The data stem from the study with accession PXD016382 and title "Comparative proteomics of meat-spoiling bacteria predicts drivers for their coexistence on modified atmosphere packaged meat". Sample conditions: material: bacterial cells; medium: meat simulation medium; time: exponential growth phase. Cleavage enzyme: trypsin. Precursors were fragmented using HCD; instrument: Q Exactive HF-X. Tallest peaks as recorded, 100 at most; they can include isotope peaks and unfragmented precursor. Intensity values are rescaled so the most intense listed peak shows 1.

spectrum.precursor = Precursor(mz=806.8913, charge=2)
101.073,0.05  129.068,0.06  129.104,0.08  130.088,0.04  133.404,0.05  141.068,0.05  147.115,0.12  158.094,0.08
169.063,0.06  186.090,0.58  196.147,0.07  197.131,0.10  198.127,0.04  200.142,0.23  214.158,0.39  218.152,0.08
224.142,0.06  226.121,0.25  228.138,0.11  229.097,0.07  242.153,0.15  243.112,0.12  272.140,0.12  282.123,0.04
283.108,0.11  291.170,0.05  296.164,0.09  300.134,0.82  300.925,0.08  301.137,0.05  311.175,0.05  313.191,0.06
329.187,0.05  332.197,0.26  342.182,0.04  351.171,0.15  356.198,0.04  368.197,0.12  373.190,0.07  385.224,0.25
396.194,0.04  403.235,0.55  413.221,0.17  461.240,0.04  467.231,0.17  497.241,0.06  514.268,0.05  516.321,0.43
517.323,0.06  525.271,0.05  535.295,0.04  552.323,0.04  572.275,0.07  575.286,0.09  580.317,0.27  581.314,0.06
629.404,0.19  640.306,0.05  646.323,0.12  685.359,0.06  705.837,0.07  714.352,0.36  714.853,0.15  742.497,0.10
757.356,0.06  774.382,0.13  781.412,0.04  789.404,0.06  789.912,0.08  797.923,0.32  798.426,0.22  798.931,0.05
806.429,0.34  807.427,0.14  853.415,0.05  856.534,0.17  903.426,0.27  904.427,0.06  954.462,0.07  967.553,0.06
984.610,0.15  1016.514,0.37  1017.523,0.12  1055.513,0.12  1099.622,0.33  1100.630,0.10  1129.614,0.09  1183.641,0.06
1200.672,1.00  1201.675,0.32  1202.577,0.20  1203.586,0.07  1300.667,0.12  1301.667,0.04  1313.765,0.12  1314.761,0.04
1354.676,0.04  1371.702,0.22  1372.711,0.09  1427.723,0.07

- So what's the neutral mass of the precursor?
  The calculation (m/z − 1.00728) × 2 returns 1611.768 Da.

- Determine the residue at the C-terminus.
  Lysine, symbol K.

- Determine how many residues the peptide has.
  It contains 15 residues.

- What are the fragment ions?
  147.115 [y1]; 291.170 [y3]; 525.271 [y5]; 640.306 [y6]; 853.415 [y8]; 954.462 [y9]; 1055.513 [y10]; 1202.577 [y11]; 714.352 [y13 2+]; 186.090 [b2]; 129.104 [y1-H2O]; 130.088 [y1-NH3]; 705.837 [y13-NH3 2+]; 169.063 [b2-NH3]; 158.094 [a2]; 101.073 [imm(Q)]; 714.853 [y13 2+ isotope]; 1203.586 [y11 isotope]

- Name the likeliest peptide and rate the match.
  - NAPQFTTNVDSFSGK (firm)
Probably mixed in: ANNITDQNLIIAGQK (2+), giving 300.134 [b3]; 332.197 [y3]; 403.235 [y4]; 413.221 [b4]; 514.268 [b5]; 516.321 [y5]; 629.404 [y6]; 757.356 [b7]; 856.534 [y8]; 1099.622 [y10]; 1200.672 [y11]; 1313.765 [y12]